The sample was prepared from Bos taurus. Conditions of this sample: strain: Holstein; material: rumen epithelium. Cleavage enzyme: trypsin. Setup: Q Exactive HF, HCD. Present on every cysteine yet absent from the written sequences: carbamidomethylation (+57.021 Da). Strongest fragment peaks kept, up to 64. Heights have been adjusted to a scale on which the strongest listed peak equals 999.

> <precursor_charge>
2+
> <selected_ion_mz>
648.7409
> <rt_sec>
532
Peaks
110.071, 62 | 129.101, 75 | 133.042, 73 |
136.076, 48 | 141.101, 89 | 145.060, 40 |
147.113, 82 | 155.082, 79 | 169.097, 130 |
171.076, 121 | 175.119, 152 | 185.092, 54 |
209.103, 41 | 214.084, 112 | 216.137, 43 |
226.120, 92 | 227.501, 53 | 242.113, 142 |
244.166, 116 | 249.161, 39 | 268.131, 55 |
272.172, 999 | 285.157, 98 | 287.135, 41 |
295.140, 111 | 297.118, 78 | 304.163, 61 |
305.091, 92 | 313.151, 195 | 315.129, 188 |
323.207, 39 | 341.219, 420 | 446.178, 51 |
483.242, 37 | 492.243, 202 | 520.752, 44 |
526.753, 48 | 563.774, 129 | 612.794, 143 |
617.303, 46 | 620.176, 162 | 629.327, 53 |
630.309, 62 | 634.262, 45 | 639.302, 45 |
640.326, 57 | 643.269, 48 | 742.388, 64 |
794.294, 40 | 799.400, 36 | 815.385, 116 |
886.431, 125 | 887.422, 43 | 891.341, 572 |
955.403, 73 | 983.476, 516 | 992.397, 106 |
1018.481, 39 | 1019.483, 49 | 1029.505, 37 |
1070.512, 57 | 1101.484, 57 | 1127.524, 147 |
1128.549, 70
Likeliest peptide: SGCTPCSCDPR (secure, 99%)
PTMs: only the fixed ones
Monoisotopic mass: 1295.4693 Da
Error: -1.6 ppm
Matched intensity: 30%
Cleavages seen: 7 of 10
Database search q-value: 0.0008
From protein: Agrin (AGRN, A0A3Q1LTY7)
Position in protein: 844-854
Explained peaks: y2 (272.172) | y7 (891.341) | y1 (175.119) | y8 (992.397) | b3 (305.091) | immonium C(cam) (133.042) | y7^2 (446.178) | y5 (634.262) | b2 (145.060) | y6 (794.294)
Probable co-eluting peptide: APGSPAGEGSGSPPK [z=2] - y1 (147.113) | b2 (169.097) | b3 (226.120) | y2 (244.166) | b4 (313.151) | y3 (341.219) | y7 (629.327) | y9 (815.385) | y10 (886.431) | y11 (983.476) | y12 (1070.512)